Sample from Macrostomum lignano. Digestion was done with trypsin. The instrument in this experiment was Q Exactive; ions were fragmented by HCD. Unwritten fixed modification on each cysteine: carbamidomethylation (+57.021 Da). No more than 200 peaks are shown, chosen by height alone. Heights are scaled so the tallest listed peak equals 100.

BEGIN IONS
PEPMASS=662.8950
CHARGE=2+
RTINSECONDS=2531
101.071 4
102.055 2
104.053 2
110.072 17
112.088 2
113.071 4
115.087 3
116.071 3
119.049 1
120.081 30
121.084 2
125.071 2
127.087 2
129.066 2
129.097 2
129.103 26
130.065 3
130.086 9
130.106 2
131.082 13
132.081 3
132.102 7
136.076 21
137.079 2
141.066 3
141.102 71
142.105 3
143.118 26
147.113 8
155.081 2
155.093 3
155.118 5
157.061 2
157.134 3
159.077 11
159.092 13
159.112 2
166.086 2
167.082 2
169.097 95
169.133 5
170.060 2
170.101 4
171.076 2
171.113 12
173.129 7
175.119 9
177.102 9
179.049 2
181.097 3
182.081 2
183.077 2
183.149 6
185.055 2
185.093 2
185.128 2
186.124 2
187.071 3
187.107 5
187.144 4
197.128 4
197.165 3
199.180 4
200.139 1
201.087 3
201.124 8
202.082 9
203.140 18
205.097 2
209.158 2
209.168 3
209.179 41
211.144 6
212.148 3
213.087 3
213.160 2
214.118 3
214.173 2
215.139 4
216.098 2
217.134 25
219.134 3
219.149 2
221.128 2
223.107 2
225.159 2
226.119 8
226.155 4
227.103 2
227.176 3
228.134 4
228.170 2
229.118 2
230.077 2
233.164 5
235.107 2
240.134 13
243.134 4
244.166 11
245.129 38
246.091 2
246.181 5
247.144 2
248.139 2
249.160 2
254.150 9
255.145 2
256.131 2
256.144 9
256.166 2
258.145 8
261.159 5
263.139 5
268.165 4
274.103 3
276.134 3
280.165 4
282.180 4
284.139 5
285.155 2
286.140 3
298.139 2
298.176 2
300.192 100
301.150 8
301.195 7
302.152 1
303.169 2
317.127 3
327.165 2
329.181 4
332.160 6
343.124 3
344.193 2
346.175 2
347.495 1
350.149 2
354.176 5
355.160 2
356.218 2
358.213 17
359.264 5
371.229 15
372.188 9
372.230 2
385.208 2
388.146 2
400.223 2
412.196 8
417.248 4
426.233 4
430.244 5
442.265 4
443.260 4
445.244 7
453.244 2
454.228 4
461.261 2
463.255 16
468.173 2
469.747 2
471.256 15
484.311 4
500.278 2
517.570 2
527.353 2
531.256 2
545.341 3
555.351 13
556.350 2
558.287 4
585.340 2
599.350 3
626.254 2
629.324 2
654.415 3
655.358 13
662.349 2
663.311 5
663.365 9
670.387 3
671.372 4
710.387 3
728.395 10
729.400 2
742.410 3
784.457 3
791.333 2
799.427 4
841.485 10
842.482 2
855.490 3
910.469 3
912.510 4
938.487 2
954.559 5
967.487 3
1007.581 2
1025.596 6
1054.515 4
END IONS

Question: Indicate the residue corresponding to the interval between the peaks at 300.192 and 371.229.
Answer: It works out to 71.037, which fits alanine (A) (residue mass 71.037).

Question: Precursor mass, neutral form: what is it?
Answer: Neutral mass: 1323.775 Da; formula: (m/z − 1.00728) × 2.

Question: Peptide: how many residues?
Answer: Residues: 13.

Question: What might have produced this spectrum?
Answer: AVSNVKEIIAPAL
Match confidence: 0.99
Also possible: none

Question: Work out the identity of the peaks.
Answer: 300.192 [y3]; 143.118 [a2]; 203.140 [y2]; 371.229 [y4]; 471.256 [b5]; 240.134 [b3-H2O]; 171.113 [b2]; 841.485 [b8]; 728.395 [b7]; 372.188 [b4]; 258.145 [b3]; 301.150 [internal VSN]; 301.195 [y3 M+1]; 132.102 [y1]; 1025.596 [b10]; 354.176 [b4-H2O]; 954.559 [b9]; 282.180 [y3-H2O]; 454.228 [b5-NH3]; 443.260 [a5]; 484.311 [y5]; 599.350 [b6]; 710.387 [b7-H2O]; 185.128 [y2-H2O]; 372.230 [y4 M+1]; 842.482 [b8 M+1]; 356.218 [internal EII]; 729.400 [b7 M+1]; 1007.581 [b10-H2O]; 355.160 [b4-NH3]; 102.055 [Imm-E]; 453.244 [b5-H2O]; 344.193 [a4]; 302.152 [internal VSN M+1]